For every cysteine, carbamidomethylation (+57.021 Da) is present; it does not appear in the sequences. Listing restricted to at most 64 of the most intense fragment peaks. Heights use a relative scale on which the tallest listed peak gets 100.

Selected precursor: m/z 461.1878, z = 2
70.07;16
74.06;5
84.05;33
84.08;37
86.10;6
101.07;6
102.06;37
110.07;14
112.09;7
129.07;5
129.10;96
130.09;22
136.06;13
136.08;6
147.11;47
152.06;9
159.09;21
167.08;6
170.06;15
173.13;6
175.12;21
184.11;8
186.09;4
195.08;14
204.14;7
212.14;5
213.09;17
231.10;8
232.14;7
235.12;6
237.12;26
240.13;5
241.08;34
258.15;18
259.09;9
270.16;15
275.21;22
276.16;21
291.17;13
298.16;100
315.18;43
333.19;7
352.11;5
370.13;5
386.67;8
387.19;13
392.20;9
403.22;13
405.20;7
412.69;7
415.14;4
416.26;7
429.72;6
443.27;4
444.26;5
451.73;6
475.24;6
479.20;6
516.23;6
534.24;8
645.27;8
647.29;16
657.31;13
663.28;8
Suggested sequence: EEEEEEK, very high, 99%
Formula: C36H56N8O20 | Calculated monoisotopic mass: 920.3611 Da | Mass error: -0.0 ppm | Explained intensity: 42% | Bonds covered: 5 of 6 | Measured neutral mass: 920.361 Da | Residues the ladder does not order: none
Identified fragments:
84.05  E-18 immonium
84.08  K-17 immonium
102.06  a1
129.10  y1-18
130.09  y1-17
147.11  y1
231.10  a2
241.08  b2-18
258.15  y2-18
259.09  b2
276.16  y2
370.13  b3-18
387.19  y3-18
405.20  y3
516.23  y4-18
534.24  y4
645.27  y5-18
663.28  y5

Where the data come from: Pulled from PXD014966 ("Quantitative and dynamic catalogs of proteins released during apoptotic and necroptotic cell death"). Organism of origin: Homo sapiens. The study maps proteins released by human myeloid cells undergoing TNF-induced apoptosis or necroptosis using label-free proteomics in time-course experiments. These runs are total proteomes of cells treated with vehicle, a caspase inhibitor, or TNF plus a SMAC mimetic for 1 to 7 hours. Experimental condition: treatment: vehicle (DMSO); time: 7 h; method: label-free. Cleaved with trypsin. Fragmentation was carried out by HCD.